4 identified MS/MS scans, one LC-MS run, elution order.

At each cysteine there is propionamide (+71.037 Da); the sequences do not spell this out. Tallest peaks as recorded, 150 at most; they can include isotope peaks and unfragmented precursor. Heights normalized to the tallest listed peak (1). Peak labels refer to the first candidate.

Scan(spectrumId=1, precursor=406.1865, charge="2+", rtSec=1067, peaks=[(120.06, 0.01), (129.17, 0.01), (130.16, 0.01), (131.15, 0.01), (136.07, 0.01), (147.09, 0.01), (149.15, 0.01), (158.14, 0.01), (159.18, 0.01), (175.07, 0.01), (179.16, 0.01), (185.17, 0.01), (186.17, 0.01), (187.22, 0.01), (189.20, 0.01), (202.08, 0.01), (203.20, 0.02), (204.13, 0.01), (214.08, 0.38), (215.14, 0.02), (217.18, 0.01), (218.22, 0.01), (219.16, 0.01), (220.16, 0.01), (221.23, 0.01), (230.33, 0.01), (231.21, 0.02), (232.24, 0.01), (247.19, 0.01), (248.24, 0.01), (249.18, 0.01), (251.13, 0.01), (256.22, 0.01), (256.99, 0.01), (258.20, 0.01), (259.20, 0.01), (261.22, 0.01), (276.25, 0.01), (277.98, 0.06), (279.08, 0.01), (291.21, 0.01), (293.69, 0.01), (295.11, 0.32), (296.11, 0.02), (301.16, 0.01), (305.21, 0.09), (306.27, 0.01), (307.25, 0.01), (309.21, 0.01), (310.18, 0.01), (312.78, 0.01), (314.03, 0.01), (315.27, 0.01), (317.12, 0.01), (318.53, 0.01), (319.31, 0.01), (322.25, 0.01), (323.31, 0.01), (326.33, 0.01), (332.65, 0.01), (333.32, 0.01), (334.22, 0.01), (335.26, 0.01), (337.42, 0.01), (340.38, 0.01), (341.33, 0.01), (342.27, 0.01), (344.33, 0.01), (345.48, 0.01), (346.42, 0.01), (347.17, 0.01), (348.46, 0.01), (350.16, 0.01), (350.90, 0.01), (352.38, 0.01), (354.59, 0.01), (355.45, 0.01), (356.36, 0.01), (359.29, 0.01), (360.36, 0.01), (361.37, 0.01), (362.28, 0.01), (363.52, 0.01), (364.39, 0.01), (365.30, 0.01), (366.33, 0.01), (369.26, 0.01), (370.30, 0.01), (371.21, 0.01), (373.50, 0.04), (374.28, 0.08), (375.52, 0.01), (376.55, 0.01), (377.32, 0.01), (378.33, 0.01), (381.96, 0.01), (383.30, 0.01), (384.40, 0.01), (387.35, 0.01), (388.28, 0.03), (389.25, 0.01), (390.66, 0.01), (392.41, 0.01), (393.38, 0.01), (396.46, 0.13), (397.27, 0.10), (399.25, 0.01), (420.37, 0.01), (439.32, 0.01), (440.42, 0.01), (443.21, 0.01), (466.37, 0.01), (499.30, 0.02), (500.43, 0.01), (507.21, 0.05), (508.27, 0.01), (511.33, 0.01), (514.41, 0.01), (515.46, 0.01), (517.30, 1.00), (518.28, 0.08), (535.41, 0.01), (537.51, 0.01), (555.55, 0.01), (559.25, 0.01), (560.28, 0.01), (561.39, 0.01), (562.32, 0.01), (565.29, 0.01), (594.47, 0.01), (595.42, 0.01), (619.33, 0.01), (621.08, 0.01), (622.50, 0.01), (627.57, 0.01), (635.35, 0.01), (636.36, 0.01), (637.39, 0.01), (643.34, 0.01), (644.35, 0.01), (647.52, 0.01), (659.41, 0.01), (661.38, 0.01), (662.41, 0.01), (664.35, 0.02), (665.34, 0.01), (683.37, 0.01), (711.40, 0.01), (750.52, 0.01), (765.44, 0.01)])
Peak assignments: y3 +TGK at 305.21, y5 +PD at 517.30, b2 +FM(+15.99) at 295.11, b4 +PD at 507.21, b3-H2O at 374.28, b4 13C at 508.27, y5 13C at 518.28
Best hit: FM(+15.99)PDTGK (prob. 98%)
Order taken from the database: F1-M2, P3-D4, T5-K7

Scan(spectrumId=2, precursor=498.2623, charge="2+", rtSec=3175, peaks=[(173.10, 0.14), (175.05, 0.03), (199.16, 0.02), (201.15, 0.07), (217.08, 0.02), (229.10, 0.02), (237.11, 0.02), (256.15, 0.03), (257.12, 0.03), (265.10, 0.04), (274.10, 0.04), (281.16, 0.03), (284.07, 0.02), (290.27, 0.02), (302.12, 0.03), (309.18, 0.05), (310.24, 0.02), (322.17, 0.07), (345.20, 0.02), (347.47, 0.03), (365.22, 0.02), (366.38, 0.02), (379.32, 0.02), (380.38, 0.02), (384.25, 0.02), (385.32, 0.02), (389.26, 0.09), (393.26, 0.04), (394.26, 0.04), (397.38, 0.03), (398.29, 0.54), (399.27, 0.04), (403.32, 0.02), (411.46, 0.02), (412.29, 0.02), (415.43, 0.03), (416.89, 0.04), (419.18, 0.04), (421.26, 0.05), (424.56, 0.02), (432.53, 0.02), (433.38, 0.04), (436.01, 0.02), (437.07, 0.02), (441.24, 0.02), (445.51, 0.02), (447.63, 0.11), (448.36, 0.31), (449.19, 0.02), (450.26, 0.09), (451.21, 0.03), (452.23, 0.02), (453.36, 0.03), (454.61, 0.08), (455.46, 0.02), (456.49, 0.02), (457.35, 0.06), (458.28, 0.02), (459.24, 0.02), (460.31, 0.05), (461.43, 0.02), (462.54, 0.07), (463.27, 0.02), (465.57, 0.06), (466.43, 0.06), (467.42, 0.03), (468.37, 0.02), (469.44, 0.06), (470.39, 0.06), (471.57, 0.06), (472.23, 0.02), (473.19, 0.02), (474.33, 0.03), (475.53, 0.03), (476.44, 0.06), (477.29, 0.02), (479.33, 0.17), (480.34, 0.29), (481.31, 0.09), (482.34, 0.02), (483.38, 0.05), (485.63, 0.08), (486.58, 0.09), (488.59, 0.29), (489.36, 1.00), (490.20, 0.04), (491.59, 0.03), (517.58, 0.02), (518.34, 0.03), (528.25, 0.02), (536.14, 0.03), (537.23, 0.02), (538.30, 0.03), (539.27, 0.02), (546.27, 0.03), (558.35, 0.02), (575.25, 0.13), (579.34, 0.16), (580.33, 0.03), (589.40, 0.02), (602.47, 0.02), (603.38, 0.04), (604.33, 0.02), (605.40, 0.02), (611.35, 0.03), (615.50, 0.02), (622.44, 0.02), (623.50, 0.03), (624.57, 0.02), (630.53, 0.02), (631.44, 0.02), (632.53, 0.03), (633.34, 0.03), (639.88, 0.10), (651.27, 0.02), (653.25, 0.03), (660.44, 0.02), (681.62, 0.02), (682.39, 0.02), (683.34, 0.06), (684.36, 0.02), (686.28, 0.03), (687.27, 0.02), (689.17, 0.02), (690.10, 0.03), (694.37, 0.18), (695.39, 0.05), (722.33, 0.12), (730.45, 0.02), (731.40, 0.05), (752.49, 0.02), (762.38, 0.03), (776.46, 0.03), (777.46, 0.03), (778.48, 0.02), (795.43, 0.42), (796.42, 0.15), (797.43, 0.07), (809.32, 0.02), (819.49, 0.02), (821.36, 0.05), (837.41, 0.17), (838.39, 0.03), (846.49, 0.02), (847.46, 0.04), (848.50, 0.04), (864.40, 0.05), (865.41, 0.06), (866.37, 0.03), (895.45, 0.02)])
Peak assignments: y1 +R at 175.05, y2 +F at 322.17, y3 +K at 450.26, y4 +E at 579.34, y5 +D at 694.37, y6 +T at 795.43, y6++ at 398.29, b2 +SL at 201.15, b3 +T at 302.12, b5 +DE at 546.27, b7 +KF at 821.36, a2 at 173.10, a4 or y6-H2O++ at 389.26, p-H2O++ at 489.36, y3 13C at 451.21, y4 13C at 580.33, y5 13C at 695.39, y6 13C at 796.42
Best hit: SLTDEKFR (prob. 99%)
Order taken from the database: S1-L2

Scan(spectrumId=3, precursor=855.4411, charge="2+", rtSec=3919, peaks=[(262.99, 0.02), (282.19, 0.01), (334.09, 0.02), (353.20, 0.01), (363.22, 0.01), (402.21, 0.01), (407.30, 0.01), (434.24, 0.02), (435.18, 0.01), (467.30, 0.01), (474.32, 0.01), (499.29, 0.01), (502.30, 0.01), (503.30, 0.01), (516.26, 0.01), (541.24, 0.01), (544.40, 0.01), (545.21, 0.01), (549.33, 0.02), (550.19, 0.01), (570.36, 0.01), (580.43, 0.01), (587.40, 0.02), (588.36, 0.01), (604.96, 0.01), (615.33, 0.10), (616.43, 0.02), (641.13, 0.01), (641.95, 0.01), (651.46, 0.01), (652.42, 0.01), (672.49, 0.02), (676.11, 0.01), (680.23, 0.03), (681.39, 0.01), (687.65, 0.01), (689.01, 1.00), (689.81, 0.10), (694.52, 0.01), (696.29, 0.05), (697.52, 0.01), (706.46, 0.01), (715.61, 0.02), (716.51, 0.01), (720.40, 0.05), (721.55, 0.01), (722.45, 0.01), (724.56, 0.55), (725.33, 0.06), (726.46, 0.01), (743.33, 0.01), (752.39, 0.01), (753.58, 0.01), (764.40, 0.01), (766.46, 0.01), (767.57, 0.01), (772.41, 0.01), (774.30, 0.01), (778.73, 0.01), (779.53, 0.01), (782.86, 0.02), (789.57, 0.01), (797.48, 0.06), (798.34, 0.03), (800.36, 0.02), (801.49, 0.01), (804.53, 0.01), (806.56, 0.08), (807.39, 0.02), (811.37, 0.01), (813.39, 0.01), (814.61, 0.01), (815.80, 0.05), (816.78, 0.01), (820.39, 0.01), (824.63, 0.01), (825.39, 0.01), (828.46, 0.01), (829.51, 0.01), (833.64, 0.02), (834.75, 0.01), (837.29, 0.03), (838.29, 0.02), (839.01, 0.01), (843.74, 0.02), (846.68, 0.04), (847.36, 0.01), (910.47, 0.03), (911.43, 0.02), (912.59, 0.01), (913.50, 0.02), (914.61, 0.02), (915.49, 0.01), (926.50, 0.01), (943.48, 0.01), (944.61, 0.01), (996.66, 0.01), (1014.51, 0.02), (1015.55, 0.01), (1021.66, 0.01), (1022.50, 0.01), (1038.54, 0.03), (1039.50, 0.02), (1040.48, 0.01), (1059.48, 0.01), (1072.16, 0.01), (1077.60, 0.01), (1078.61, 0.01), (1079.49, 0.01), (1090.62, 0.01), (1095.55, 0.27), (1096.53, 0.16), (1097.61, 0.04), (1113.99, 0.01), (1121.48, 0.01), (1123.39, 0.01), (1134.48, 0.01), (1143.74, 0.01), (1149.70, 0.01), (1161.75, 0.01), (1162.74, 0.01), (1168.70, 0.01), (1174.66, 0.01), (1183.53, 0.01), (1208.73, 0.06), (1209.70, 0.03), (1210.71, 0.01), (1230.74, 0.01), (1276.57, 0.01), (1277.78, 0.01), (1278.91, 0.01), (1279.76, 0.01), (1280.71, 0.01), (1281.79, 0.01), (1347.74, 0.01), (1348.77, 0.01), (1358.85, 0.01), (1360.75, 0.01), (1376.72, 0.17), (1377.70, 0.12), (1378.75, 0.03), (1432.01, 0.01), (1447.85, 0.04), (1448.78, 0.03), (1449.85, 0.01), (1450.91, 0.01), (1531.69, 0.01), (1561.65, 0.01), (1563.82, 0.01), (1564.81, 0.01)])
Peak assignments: y6 at 696.29, y7 +T at 797.48, y8 +L at 910.47, y9 +Q at 1038.54, y10 +G at 1095.55, y11 +I at 1208.73, y13 +PA at 1376.72, y13++ at 689.01, y14 +A at 1447.85, y14++ at 724.56, b3 +YVA at 334.09, b6 +PAI at 615.33, b8 +GQ at 800.36, b9 +L at 913.50, b14 at 1448.78, a6 at 587.40, p-H2O++ at 846.68, b6 13C at 616.43, y7 13C at 798.34, b8 13C at 801.49, y8 13C at 911.43, y9 13C at 1039.50, y10 13C at 1096.53, y11 13C at 1209.70, y13 13C at 1377.70, b14 13C at 1449.85
Best hit: YVAPAIGQLTFDATDK (prob. 99%)
Order taken from the database: Y1-V2, P4-A5, F11-T14, D15-K16

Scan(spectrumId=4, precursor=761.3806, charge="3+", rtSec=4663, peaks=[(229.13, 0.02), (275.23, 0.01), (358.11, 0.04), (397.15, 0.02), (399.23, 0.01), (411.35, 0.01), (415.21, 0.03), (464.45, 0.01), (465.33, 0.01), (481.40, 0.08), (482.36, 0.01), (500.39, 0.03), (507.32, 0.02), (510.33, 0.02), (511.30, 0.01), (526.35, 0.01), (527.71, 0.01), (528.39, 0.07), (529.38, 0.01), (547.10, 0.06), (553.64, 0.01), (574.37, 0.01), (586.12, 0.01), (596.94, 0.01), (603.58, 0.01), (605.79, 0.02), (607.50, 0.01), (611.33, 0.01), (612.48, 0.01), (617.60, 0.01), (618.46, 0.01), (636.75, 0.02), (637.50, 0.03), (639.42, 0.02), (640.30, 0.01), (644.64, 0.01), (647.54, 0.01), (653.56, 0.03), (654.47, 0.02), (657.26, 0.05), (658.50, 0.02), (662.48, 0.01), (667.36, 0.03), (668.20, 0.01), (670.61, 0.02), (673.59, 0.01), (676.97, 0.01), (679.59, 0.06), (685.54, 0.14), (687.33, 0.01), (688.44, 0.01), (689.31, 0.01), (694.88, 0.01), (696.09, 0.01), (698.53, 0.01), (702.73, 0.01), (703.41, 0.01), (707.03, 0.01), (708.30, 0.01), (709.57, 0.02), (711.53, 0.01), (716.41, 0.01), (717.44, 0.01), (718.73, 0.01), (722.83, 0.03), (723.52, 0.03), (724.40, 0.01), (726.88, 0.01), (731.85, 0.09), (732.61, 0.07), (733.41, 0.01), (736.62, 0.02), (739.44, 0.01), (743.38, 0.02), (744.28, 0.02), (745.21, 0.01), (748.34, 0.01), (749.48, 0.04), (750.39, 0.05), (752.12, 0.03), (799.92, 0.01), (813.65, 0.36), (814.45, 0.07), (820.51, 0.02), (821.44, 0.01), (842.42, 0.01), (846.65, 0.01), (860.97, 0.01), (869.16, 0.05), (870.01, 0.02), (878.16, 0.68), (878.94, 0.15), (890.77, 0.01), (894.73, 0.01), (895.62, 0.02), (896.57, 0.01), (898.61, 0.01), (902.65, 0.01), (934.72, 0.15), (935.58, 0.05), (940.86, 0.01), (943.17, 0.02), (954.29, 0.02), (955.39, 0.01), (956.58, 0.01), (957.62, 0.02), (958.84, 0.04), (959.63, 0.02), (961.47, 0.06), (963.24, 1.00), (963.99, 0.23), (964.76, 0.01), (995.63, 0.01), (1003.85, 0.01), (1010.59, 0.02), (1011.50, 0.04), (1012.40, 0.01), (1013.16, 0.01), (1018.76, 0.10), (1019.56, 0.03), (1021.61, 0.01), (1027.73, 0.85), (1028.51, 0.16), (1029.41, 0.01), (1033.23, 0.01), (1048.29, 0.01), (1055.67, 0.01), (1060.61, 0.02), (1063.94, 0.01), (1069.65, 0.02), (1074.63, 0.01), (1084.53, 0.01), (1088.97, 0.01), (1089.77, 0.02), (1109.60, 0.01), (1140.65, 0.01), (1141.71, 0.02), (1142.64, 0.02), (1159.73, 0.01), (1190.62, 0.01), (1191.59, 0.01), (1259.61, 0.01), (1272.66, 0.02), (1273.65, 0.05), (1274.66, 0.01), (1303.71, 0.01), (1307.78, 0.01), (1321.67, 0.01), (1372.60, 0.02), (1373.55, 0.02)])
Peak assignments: y8 at 961.47, y8++ at 481.40, y11++ +QLM at 667.36, y12++ +E at 731.85, y13++ +Y at 813.65, y14++ +E at 878.16, y15++ +L at 934.72, y16++ +G at 963.24, y17++ +E at 1027.73, y17+++ at 685.54, b2 +DL at 229.13, b3 +E at 358.11, b4 +G at 415.21, b5 +L at 528.39, b6 +E at 657.26, y17-H2O++ at 1018.76, b4-H2O at 397.15, b5 13C at 529.38
Best hit: DLEGLEYEQLMPFVEVDKK (prob. 99%)
Order taken from the database: D1-L2, Q9-M11, P12-K19

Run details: The sample under study is from Clostridioides difficile 630. Conditions of this sample: strain: 630Δerm; material: cells; extract: cytosolic protein fraction; medium: brain heart infusion (BHI) complex medium; time: late exponential phase; internal standard: 15N-labelled cells grown on 15N-CDCM. Protein digestion was performed with trypsin. Spectra were recorded on LTQ Orbitrap Velos using CID fragmentation. Fragment m/z values are accurate only to about 0.5.